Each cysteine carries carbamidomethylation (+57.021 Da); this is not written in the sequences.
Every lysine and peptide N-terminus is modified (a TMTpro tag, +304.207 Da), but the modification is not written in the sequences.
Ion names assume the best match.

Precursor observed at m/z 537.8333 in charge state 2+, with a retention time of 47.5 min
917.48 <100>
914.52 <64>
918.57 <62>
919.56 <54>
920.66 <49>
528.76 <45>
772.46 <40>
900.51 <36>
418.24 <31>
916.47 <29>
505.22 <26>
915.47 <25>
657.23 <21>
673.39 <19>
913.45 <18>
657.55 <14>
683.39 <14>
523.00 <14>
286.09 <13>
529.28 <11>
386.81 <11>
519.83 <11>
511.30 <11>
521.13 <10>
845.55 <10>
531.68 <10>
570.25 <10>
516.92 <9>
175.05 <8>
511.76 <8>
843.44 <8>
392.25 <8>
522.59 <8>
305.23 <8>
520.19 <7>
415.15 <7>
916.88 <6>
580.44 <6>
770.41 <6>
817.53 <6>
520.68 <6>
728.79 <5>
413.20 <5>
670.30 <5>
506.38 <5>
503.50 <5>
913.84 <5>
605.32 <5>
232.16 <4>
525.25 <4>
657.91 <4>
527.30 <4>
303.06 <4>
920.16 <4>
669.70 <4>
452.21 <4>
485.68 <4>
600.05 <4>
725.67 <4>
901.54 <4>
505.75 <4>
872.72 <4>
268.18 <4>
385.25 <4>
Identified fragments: 175.05 is y1; 303.06 is y2; 570.25 is y5; 657.23 is y6; 418.24 is b1; 505.22 is b2; 673.39 is b4; 772.46 is b5; 900.51 is b6; 385.25 is y3-NH3; 286.09 is y2-NH3 or y5++; 528.76 is parent-H2O++; 901.54 is b6 M+1
Interpretation: LSPAVQR - 95%
Mods: only the fixed ones; Formula: C41[13C]7H84N12[15N]2O13; Mass error: +0.2 ppm; Share of listed intensity explained: 27%; Bond coverage: 5 of 6; Protein: Chromosome (Plasmid) partitioning protein ParB (KY5_4056c, A0A291QC70); Taxon: Streptomyces formicae; Observed mass: 1073.652 Da; Order not shown by the fragments: P3-A4

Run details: Organism(s): Streptomyces formicae. The sample: material: whole-cell biomass; medium: SFM agar; time: 5 days growth. Cleavage enzyme: trypsin. Note that the data were acquired on Orbitrap Eclipse with CID fragmentation. Fragment masses are of low resolution, good to about 0.5 m/z.